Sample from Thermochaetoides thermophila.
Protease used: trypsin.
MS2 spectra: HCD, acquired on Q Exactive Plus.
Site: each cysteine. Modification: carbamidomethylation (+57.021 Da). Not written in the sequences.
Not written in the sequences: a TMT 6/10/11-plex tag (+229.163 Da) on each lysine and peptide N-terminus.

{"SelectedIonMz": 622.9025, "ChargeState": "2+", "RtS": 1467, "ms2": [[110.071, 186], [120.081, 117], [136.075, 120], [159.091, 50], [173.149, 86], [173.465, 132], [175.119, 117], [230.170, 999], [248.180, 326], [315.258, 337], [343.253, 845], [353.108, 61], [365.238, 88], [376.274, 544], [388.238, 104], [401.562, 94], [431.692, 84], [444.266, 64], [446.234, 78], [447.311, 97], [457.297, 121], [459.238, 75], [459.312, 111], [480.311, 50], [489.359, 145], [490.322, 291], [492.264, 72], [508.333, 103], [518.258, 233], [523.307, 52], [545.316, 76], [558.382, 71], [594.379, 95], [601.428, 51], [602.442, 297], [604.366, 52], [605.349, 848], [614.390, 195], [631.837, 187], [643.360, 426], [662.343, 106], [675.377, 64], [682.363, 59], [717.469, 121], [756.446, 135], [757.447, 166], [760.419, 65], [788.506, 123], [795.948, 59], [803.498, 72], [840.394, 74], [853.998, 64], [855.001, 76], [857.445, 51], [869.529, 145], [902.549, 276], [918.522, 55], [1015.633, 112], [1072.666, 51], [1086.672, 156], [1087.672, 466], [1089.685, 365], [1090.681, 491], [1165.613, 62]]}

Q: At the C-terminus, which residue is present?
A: That is lysine (K).

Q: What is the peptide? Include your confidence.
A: LNADLLK, 0.99

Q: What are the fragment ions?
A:
tag ion	230.170
a1	315.258
b1	343.253
y1	376.274
b2	457.297
y2	489.359
y3	602.442
precursor-NH3^2	614.390
b4	643.360
y4	717.469
b5	756.446
y5	788.506
b6	869.529
y6	902.549